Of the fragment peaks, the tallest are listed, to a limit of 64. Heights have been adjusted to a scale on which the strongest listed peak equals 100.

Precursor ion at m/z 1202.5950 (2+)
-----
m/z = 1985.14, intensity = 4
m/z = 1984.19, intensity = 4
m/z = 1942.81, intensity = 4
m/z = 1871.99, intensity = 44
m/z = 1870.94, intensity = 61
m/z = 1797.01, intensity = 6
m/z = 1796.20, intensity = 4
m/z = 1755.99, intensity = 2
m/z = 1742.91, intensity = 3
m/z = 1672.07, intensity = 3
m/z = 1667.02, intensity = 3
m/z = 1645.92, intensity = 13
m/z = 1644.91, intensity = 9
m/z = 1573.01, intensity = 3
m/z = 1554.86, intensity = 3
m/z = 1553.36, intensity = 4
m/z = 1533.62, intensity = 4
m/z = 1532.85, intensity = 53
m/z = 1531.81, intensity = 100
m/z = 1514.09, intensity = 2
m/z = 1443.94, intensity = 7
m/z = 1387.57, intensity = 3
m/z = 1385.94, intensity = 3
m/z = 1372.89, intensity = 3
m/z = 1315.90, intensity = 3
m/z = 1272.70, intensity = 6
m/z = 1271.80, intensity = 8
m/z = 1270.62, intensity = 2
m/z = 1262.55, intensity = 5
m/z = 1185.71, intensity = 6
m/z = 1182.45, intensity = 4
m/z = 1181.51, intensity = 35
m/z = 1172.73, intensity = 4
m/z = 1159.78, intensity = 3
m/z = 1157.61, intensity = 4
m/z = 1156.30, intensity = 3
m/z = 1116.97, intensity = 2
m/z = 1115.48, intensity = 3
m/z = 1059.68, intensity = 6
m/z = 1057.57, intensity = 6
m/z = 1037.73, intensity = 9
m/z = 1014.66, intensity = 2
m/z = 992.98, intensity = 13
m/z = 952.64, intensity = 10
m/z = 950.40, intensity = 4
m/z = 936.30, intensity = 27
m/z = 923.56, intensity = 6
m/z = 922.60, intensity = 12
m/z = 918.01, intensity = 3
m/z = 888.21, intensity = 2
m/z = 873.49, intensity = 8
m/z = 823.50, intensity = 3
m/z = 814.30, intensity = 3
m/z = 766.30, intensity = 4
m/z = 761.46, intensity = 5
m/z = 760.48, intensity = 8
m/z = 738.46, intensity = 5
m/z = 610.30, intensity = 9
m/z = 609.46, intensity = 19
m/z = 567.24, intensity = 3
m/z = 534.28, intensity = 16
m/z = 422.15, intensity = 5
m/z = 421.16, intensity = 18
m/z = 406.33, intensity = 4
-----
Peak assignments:
609.46,y5
738.46,y6 +E
922.60,y8 +AL
1037.73,y9 +D
1271.80,y11 +AY
1531.81,y13 +PY
1644.91,y14 +L
1870.94,y16 +PE
936.30,y16^2
1984.19,y17 +L
992.98,y17^2
421.16,b3 +[Carbamidomethyl]-AYE
534.28,b4 +L
760.48,b6 +PE
873.49,b7 +L
1667.02,b14
1755.99,y15-H2O
952.64,b8-H2O
1115.48,b9-H2O
422.15,b3 M+1
610.30,y5 M+1
761.46,b6 M+1
923.56,y8 M+1
1272.70,y11 M+1
1532.85,y13 M+1
1871.99,y16 M+1
1985.14,y17 M+1
Proposed sequence: [Carbamidomethyl]-AYELPELPYAYDALEPHIDK (moderate, 75%)

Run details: Sample source (organism): Bacillus subtilis subsp. subtilis str. 168. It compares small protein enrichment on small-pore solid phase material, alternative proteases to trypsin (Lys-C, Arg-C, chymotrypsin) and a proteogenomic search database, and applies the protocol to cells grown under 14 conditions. Sample details: strain: 168 trp+; material: cells; extract: Lys-C digest; method: LTQ Orbitrap Elite, CID. Enzymatic digestion was performed using trypsin. The data were collected using CID fragmentation. Fragment masses are of low resolution, good to about 0.5 m/z.